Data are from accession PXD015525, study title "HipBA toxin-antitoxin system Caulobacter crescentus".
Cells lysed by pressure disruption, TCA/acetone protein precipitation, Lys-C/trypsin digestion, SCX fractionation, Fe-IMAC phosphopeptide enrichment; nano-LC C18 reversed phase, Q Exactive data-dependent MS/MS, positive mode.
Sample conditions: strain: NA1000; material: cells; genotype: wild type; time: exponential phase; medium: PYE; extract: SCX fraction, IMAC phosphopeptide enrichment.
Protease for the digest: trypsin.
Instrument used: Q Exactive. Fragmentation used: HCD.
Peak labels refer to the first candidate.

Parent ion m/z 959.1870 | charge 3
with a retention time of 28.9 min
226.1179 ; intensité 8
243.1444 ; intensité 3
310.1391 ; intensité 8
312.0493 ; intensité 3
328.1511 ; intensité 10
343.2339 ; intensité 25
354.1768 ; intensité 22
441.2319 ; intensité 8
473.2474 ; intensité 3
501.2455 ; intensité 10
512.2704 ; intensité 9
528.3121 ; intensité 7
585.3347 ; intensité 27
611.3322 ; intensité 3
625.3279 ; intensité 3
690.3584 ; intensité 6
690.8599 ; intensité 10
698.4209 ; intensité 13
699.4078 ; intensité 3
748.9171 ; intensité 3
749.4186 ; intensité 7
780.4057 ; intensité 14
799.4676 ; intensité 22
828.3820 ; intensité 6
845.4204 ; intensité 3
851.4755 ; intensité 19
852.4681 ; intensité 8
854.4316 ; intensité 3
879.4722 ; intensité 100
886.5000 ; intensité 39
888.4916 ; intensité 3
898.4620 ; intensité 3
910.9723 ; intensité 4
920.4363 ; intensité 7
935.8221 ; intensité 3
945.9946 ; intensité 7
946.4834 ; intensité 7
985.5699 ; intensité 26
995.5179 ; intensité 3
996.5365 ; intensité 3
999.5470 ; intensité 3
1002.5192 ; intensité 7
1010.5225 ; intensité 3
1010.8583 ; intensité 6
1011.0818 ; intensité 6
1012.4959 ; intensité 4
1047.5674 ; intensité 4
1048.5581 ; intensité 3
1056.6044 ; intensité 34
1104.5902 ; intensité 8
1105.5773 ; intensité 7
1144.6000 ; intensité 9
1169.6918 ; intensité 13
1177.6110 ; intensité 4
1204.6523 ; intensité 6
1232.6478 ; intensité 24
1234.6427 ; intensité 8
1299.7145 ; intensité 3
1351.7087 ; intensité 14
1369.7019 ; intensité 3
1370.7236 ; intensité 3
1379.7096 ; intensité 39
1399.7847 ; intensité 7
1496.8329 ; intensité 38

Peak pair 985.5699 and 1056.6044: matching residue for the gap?
Gap: 71.0345 | Match: alanine (A) | Residue mass: 71.0371

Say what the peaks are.
226.12 -> QP internal; 310.14 -> PTE-H2O internal; 328.15 -> PTE internal; 343.23 -> y3; 354.18 -> PAGQ internal; 441.23 -> PTEI internal; 501.25 -> PAGQF internal; 512.27 -> PTEIA internal; 528.31 -> y5; 585.33 -> y6; 690.36 -> b12++; 690.86 -> b12++ 13C; 698.42 -> y7; 748.92 -> y15++; 780.41 -> b6; 799.47 -> y8; 845.42 -> b15-NH3++; 851.48 -> a7; 879.47 -> b7; 886.50 -> y9; 945.99 -> b17++; 985.57 -> y10; 995.52 -> b18++; 1047.57 -> b9; 1056.60 -> y11; 1104.59 -> b10; 1169.69 -> y12; 1204.65 -> a11; 1232.65 -> b11; 1351.71 -> y26-NH3++; 1379.71 -> b12; 1399.78 -> y14; 1496.83 -> y15

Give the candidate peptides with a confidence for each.
RPYSYLVPAGQFPTEIAVSTIGGQPVK, almost certain, 99%

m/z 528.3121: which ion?
Identity of m/z 528.3121: y5 - the last 5 residues (GQPVK), charge 1+.